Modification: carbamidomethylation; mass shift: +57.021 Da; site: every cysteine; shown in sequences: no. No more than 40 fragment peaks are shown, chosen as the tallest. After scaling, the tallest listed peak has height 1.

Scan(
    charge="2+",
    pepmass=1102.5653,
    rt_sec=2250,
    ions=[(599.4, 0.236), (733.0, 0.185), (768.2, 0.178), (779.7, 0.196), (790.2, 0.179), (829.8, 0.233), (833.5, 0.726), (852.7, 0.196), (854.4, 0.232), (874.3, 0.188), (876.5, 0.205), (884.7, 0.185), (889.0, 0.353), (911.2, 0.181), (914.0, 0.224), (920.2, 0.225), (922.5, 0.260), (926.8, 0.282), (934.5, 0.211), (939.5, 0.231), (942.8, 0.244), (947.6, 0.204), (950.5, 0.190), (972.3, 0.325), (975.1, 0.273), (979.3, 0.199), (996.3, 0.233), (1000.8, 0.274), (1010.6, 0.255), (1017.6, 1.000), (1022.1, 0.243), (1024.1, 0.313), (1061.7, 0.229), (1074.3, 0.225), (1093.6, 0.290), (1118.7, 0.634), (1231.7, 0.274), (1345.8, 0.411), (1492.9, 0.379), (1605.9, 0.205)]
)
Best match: IVGDDVIFNITPSPGASTCLK
Posterior probability: 99%
Formula: C97H158N24O32S | Calculated mass: 2203.1195 Da | Share of listed intensity explained: 37% | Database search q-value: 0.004 | Stretches of unproven order: I1-V6, P12-S13, P14-K21
Interpreted peaks: 599.4: b6; 833.5: y8; 1017.6: y10; 1093.6: p-H2O++; 1118.7: y11; 1231.7: y12; 1345.8: y13; 1492.9: y14; 1605.9: y15

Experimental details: The sample: run type: fraction series; organism: Candidatus Nanohaloarchaeum antarcticus with Halorubrum lacusprofundi (enrichment co-culture); material: cells (whole cell protein extract); extract: SDS-PAGE gel slice, in-gel trypsin digest; fraction: gel slice 95-175 kDa. Peptides were generated by digestion with trypsin. MS used: Orbitrap Fusion Lumos. Low-resolution MS/MS; allow 0.5 m/z on fragment masses.